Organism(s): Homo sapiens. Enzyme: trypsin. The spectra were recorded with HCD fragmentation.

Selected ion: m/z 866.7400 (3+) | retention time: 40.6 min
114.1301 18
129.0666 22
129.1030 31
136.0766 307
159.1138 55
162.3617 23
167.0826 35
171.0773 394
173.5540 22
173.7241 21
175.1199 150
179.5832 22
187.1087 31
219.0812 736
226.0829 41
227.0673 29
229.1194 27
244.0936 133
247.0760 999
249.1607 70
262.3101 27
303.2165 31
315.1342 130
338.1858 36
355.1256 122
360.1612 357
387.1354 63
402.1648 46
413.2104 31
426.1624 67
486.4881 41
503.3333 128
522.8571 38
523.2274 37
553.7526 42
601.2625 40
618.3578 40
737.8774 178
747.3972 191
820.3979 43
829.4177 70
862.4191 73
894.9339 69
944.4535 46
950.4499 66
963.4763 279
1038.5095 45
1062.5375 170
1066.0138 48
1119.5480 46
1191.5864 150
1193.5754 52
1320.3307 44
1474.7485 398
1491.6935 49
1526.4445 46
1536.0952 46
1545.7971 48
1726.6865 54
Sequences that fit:
- DMLYSAQDQAPSVEVTDEDTVKR as its M+1 isotope, probability 0.50
- DMLYSAQ(deam)DQAPSVEVTDEDTVKR, probability 0.35
Species: Homo sapiens
Observed mass: 2597.198 Da (M+1 peak)
Labelled peaks for the leading candidate: 136.0766 [imm. Y], 159.1138 [SV-CO internal], 175.1199 [y1], 187.1087 [SV internal], 219.0812 [a2], 229.1194 [VE internal], 244.0936 [QD internal], 247.0760 [b2], 303.2165 [y2], 315.1342 [AQD internal], 360.1612 [b3], 402.1648 [SAQD internal], 503.3333 [y4], 523.2274 [b4], 618.3578 [y5], 737.8774 [y13(2+)], 747.3972 [y6], 862.4191 [y7], 894.9339 [y16(2+)], 950.4499 [y17-NH3(2+)], 963.4763 [y8], 1062.5375 [y9], 1119.5480 [y20(2+)], 1191.5864 [y10], 1474.7485 [y13], 1545.7971 [y14]